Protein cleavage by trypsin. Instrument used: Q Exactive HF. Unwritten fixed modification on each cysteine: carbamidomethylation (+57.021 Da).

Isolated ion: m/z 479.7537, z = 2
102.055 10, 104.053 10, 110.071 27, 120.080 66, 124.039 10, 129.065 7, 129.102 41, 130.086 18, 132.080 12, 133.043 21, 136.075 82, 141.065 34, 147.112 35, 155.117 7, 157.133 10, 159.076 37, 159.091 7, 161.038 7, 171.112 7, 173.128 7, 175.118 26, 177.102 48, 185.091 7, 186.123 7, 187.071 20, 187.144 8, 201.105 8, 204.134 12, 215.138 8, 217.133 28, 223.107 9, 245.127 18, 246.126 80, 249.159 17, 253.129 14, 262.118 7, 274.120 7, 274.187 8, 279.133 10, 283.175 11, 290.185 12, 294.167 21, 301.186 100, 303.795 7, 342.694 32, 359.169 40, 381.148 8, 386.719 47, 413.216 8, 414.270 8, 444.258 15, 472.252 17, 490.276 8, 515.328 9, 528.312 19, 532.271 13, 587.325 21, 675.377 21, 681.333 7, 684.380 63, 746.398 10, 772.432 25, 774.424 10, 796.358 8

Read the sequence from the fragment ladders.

A precursor at m/z 479.7537 with charge 2+ means a neutral mass of 957.493 Da.

y series, C-terminal end first, starting from the mass of water plus a proton (19.018):
y1 147.112: +128.094 = K
y2 204.134: +57.022 = G
y3 301.186: +97.052 = P
y4 414.270: +113.084 = L/I
y5 528.312: +114.042 = N
y6 675.377: +147.065 = F
y7 772.432: +97.055 = P
Remainder from the last y ion to MH+: 186.07 = a gap that fits W, or A + D, or E + G (order open)

Reading, N- to C-terminus: (186.07 Da)PFNLPGK (unresolved stretches are given as masses). I and L are not distinguished.

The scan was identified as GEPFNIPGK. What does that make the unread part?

The gap of 186.07 is GE, calculated 186.064.
Calculated mass 957.492 Da; observed 957.493 Da.

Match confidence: near certain
Matched peaks: {"immonium E": 102.055, "immonium F": 120.080, "y1-H2O": 129.102, "y1-NH3": 130.086, "y1": 147.112, "a2": 159.076, "y2-H2O": 186.123, "b2": 187.071, "y2": 204.134, "y3-H2O": 283.175, "y3": 301.186, "PFN internal": 359.169, "y7++": 386.719, "y4": 414.270, "PFNI internal": 472.252, "y5": 528.312, "y6": 675.377, "y7": 772.432}